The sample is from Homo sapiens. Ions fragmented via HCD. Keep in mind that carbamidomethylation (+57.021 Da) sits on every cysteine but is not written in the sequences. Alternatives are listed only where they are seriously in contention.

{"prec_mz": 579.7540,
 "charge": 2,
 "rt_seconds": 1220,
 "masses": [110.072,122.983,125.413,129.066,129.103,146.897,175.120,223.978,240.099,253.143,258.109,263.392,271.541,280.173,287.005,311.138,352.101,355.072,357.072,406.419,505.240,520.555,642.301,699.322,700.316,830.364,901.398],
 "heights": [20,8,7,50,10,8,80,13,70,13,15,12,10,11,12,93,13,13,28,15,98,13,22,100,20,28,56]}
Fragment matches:
  175.120 y1+
  505.240 y4+
  642.301 y5+
  699.322 y6+
  830.364 y7+
  901.398 y8+
  258.109 b2+
  240.099 b2-H2O+
  311.138 b3-H2O+
  110.072 immonium H
Ranking:
* EQAMGHSQDR	high, 99%
Mods: none | Elemental formula: C44H71N17O18S | Calculated mass: 1157.4884 Da | Share of listed intensity explained: 69% | Backbone bonds with an ion: 6 of 9 | From protein: Leucine-rich repeat-containing protein 45 (LRRC45, Q96CN5) | Taxon: Homo sapiens | Measured neutral mass: 1157.493 Da | Order taken from the database: E1-Q2, S7-D9